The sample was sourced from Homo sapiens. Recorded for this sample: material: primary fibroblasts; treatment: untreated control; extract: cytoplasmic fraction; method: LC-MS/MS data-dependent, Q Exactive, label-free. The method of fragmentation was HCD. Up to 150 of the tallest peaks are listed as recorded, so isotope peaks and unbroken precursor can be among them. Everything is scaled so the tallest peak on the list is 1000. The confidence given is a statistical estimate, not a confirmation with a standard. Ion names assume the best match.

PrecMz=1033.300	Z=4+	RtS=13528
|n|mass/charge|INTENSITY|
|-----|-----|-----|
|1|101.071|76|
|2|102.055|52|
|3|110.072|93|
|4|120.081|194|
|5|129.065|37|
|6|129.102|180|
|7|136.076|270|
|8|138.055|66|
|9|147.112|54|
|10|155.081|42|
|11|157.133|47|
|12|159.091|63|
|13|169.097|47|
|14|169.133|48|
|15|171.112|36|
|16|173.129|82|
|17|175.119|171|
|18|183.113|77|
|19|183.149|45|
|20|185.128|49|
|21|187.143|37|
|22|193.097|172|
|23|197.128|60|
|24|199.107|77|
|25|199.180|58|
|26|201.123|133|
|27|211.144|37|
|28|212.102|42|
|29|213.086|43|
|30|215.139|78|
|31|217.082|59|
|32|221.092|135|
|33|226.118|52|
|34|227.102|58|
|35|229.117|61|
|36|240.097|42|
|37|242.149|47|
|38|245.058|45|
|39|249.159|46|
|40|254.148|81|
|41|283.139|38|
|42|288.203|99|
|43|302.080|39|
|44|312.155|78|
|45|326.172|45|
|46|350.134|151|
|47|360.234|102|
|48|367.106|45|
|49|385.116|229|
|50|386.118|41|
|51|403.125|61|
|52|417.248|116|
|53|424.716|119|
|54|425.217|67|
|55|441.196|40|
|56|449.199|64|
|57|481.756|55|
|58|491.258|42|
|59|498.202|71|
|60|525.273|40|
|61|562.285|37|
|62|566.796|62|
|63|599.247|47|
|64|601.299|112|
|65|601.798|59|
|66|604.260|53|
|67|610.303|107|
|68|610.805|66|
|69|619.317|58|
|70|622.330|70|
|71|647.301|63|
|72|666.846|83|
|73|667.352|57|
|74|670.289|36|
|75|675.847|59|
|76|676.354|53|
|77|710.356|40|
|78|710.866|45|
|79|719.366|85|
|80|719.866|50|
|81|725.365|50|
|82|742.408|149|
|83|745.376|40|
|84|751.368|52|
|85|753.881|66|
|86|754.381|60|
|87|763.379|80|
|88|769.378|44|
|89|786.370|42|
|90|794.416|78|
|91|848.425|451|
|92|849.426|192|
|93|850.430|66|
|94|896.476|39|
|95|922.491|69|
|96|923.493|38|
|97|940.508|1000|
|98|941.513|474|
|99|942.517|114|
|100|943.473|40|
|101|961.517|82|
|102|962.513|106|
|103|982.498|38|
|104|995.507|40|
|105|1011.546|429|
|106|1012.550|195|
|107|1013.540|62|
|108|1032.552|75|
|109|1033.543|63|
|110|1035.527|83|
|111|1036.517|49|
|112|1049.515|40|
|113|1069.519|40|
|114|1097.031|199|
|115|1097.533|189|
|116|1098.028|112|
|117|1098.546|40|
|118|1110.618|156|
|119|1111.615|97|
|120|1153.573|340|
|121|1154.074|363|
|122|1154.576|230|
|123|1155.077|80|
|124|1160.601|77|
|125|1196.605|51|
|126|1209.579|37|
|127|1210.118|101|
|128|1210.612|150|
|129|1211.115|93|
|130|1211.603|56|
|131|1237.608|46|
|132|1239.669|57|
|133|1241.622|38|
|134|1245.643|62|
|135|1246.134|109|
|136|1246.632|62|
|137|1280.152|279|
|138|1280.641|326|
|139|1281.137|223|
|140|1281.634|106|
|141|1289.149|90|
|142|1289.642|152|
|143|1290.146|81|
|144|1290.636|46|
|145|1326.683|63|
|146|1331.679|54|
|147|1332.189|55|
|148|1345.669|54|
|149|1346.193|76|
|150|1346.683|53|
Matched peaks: 175.12 = y1 | 288.20 = y2 | 417.25 = y3 | 742.41 = y6 | 940.51 = y8 | 1011.55 = y9 | 1110.62 = y10 | 1239.67 = y11 | 1326.68 = y12 | 794.42 = b8 | 962.51 = b10 | 481.76 = b10++ | 525.27 = b11++ | 1237.61 = b13 | 619.32 = b13++ | 675.85 = b14++ | 719.37 = b15++ | 1097.03 = b22++ | 1153.57 = b23++ | 769.38 = b23+++ | 1210.12 = b24++ | 1245.64 = b25++ | 1289.15 = b26++ | 1345.67 = b27++ | 922.49 = y8-H2O | 566.80 = b12-H2O++ | 610.30 = b13-H2O++ | 666.85 = b14-H2O++ | 710.36 = b15-H2O++ | 710.87 = b15-NH3++ | 753.88 = b16-H2O++ | 1280.15 = b26-H2O++ | 155.08 = int(PG) | 157.13 = int(IA-CO) | 169.10 = int(PA) | 171.11 = int(VA) | 173.13 = int(SL-CO) | 183.11 = int(SL-H2O) | 183.15 = int(PL-CO) | 185.13 = int(IA) | 199.11 = int(PT) | 201.12 = int(SL) | 211.14 = int(PL) | 217.08 = int(SE) | 229.12 = int(DL) | 283.14 = int(PGQ) | 326.17 = int(PLD) | 101.07 = Imm-Q | 102.06 = Imm-E | 610.81 = b13-H2O++ isotope | 667.35 = b14-H2O++ isotope | 676.35 = b14++ isotope | 719.87 = b15++ isotope | 754.38 = b16-H2O++ isotope | 923.49 = y8-H2O isotope | 941.51 = y8 isotope | 942.52 = y8 2nd isotope | 1012.55 = y9 isotope | 1097.53 = b22++ isotope | 1098.03 = b22++ 2nd isotope | 1111.62 = y10 isotope | 1154.07 = b23++ isotope | 1154.58 = b23++ 2nd isotope | 1155.08 = b23++ 3rd isotope | 1210.61 = b24++ isotope | 1211.12 = b24++ 2nd isotope | 1246.13 = b25++ isotope | 1246.63 = b25++ 2nd isotope | 1289.64 = b26++ isotope | 1290.15 = b26++ 2nd isotope
Possible peptides:
#1 RPPGPTTSPASTSLSSPGQRDDLIASILSEVAPTPLDELR with an M+1 precursor (highly likely)
Modifications: none; Formula: C177H294N50O63; Monoisotopic mass: 4128.1339 Da; Bonds covered: 21 of 39; Observed mass: 4129.171 Da (M+1 peak); Order taken from the database: R1-S8, P9-A10, T12-S13, S16-D22, P33-T34, P35-D37